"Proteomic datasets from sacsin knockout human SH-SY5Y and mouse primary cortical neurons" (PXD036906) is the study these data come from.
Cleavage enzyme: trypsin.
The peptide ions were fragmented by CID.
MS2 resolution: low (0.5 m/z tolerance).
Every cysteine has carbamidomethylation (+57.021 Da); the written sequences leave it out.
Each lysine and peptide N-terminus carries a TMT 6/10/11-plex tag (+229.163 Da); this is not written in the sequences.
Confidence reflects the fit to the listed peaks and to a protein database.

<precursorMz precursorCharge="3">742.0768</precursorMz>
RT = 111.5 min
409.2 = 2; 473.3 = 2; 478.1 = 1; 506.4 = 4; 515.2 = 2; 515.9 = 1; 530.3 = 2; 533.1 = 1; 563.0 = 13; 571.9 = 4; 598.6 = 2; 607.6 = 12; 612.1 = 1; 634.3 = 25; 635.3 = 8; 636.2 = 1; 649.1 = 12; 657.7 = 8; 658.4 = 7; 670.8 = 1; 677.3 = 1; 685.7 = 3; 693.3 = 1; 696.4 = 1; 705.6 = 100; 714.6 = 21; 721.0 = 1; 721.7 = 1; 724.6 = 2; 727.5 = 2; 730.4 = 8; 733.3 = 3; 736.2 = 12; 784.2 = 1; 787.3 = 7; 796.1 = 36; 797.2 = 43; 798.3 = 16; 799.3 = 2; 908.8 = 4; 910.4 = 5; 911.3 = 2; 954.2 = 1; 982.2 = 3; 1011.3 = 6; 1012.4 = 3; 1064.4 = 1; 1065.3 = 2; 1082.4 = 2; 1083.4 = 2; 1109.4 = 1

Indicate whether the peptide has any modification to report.
The answer is no.

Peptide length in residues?
20 residues long.

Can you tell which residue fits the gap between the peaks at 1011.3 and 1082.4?
The interval measures 71.1 and matches alanine (A), residue mass 71.0.

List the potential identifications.
VAALEASGTLATLYPGAFSR, confident, 99%

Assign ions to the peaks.
409.2: y3, 634.3: y6, 797.2: y7, 1011.3: y9, 1082.4: y10, 571.9: b10(2+), 607.6: b11(2+), 657.7: b12(2+), 714.6: b13(2+), 796.1: b14(2+), 982.2: b18(2+), 563.0: b10-H2O(2+), 705.6: b13-H2O(2+), 649.1: y12(2+) or b12-H2O(2+), 736.2: p-H2O(3+), 635.3: y6 M+1, 798.3: y7 M+1, 1012.4: y9 M+1

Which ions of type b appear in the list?
b10, b11, b12, b13, b14 and b18.

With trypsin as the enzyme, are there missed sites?
No site was missed.

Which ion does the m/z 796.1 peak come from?
It is b14(2+) at m/z 796.1: the first 14 residues (VAALEASGTLATLY), charge 2+.